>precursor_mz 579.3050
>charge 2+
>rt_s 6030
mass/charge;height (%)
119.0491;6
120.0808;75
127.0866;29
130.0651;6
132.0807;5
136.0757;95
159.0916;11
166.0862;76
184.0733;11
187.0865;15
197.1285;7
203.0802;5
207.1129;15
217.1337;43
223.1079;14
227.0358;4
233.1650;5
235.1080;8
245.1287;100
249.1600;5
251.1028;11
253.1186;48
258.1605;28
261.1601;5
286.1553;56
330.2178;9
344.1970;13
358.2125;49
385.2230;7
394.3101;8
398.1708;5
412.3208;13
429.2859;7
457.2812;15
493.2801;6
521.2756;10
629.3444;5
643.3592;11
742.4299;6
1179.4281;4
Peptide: VWVPFIYSF
Confidence in the match: 99%
PTMs: none; Chemical formula: C62H80N10O12; Theoretical neutral mass: 1156.5957 Da; Precursor mass error: -0.2 ppm; Matched intensity: 81%; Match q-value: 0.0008; Protein's organism: Homo sapiens; Precursor neutral mass: 1156.595 Da
Fragment ions:
* 166.09 = y1
* 253.12 = y2
* 286.16 = b2
* 385.22 = b3
* 629.34 = b5
* 742.43 = b6
* 235.11 = y2-H2O
* 398.17 = y3-H2O
* 258.16 = a2
* 197.13 = internal VP
* 217.13 = internal PF-CO
* 223.11 = internal YS-CO
* 233.17 = internal FI-CO
* 245.13 = internal PF
* 251.10 = internal YS
* 261.16 = internal FI
* 344.20 = internal VPF
* 358.21 = internal PFI
* 457.28 = internal VPFI
* 521.28 = internal PFIY
* 120.08 = F immonium
* 136.08 = Y immonium
* 159.09 = W immonium

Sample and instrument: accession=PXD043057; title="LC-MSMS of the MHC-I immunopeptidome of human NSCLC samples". The sample was sourced from Homo sapiens. Digestion protocol: none (no protease). Acquisition was done on orbitrap.